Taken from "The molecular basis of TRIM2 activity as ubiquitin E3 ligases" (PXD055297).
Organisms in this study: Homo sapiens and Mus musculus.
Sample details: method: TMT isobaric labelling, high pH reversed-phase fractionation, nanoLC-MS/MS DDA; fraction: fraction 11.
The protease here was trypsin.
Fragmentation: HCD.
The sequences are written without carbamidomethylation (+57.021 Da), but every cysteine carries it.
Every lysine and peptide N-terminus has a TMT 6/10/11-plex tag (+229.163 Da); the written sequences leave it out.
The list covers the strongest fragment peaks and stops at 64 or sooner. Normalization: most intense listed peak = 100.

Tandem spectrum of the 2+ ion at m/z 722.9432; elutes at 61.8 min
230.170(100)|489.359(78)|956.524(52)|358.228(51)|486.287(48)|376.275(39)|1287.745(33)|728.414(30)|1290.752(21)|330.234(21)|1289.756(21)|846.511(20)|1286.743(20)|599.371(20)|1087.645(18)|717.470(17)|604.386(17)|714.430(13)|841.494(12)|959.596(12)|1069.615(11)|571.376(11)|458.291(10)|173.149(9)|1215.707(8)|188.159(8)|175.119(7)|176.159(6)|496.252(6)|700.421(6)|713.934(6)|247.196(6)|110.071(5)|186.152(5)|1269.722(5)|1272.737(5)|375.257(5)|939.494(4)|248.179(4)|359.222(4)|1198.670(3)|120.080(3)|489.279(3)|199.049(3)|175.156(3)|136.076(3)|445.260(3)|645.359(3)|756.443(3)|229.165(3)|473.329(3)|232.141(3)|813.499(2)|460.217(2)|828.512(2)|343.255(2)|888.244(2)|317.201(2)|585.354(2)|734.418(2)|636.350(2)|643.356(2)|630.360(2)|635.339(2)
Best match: QQIELDLK
Estimated confidence: 99%
Not ruled out: n/a
Formula: C59[13C]8H115N13[15N]2O19
Mass error: +1.1 ppm
Backbone bonds with an ion: 7 of 7
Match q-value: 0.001
Order not shown by the fragments: none
Fragment ions: y1 at 376.275, y2 at 489.359, y3 at 604.386, y4 at 717.470, y5 at 846.511, y6 at 959.596, b1 at 358.228, b2 at 486.287, b3 at 599.371, b4 at 728.414, b5 at 841.494, b6 at 956.524, b7 at 1069.615, b6-NH3 at 939.494, a1 at 330.234, a2 at 458.291, a3 at 571.376, a4 at 700.421, a5 at 813.499, precursor-H2O 2+ at 713.934, precursor-NH3 2+ at 714.430, whole tag at 230.170